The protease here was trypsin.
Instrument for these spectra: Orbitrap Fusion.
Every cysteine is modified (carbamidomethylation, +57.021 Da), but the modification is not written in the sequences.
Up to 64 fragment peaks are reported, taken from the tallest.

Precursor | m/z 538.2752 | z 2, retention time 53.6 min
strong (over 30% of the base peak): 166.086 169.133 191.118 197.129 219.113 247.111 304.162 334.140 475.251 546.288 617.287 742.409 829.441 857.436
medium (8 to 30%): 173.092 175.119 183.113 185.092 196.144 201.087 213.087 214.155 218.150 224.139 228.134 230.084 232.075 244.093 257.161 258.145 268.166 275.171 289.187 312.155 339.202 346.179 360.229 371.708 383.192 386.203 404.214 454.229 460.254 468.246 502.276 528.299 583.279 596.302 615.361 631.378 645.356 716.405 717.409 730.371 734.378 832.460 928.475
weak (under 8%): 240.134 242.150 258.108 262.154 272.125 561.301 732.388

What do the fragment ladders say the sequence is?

Precursor m/z = 538.2752, charge = 2+, neutral mass = 1074.536 Da.

Series: y; read from: C-terminus; start: water plus a proton (19.018):
y2 275.171: +256.153 = a gap that could be K + Q
y3 404.214: +129.043 = E
y4 475.251: +71.037 = A
y5 546.288: +71.037 = A
y6 645.356: +99.068 = V
y7 742.409: +97.053 = P
y8 857.436: +115.027 = D
y9 928.475: +71.039 = A
Subtract the last y ion from the whole peptide (MH+): 147.07 = F

b series, read from the N-terminus, starting from a proton (1.007):
b2 219.113: +218.106 = a gap that could be A + F
b3 334.140: +115.027 = D

Partial sequence: FADPVAAE<256.153>.

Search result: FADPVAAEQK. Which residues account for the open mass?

- QK: calculated 256.154, observed 256.153
Peptide mass: 1074.535 Da (calculated).

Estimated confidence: very strong, 99%
Matched peaks: 169.133 (internal PV-CO), 173.092 (internal AE-CO), 185.092 (internal DP-CO), 191.118 (a2), 197.129 (internal PV), 201.087 (internal AE), 213.087 (internal DP), 219.113 (b2), 242.150 (internal VAA), 257.161 (y2-H2O), 258.108 (internal EQ), 258.145 (y2-NH3), 268.166 (internal PVA), 272.125 (internal AAE), 275.171 (y2), 312.155 (internal DPV), 334.140 (b3), 339.202 (internal PVAA), 371.708 (y7(2+)), 383.192 (internal ADPV), 386.203 (y3-H2O), 404.214 (y3), 468.246 (internal PVAAE), 475.251 (y4), 546.288 (y5), 596.302 (internal PVAAEQ), 645.356 (y6), 742.409 (y7), 857.436 (y8), 928.475 (y9)
Likely co-fragmented peptide: GADLTIAAQGR, 2+, precursor 536.79. Ions: 175.119 (y1), 244.093 (b3), 502.276 (y5), 615.361 (y6), 716.405 (y7)